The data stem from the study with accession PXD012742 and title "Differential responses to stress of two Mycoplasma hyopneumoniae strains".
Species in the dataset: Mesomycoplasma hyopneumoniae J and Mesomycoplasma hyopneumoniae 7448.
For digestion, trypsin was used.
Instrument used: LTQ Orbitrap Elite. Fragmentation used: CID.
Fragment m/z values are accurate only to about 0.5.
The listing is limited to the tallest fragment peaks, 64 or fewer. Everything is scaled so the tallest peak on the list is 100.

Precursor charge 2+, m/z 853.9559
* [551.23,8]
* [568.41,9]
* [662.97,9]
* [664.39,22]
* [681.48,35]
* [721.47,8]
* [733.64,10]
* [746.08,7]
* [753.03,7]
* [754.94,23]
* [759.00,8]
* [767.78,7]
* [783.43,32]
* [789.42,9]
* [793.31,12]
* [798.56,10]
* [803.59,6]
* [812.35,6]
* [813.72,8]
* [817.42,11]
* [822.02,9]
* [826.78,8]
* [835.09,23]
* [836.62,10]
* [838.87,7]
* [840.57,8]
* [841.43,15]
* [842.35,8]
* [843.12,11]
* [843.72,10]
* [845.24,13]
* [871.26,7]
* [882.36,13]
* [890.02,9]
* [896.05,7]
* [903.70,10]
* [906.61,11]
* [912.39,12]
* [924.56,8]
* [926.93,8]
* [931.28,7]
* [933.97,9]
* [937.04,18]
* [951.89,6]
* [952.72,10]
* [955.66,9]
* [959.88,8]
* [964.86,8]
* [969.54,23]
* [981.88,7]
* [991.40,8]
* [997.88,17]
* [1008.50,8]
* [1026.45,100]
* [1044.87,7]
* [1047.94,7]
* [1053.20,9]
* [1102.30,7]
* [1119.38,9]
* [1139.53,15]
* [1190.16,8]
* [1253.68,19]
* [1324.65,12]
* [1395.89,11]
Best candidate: VVIAANIGSVEDSYAAK
Match probability: 99%
Modified residues: none; Elemental formula: C75H123N19O26; Mass error: +5.0 ppm; Matched intensity: 46%; Bond coverage: 8 of 16; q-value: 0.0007; From protein: Phosphoenolpyruvate-protein phosphotransferase (ptsI, Q4A9L6); Protein positions: 271-287; Measured neutral mass: 1705.897 Da; Residues whose order the peaks leave open: I3-A4, E11-K17
Assignments: b6 at 568.41 | y13^2+ at 662.97 | b7-17 at 664.39 | b7 at 681.48 | b8-17 at 721.47 | y15-18^2+ at 746.08 | y15^2+ at 754.94 | y7 at 783.43 | precursor-18^2+ at 845.24 | y8 at 882.36 | b10-18 at 906.61 | b10 at 924.56 | y9 at 969.54 | y10-18 at 1008.50 | y10 at 1026.45 | y11 at 1139.53 | y12 at 1253.68 | y13 at 1324.65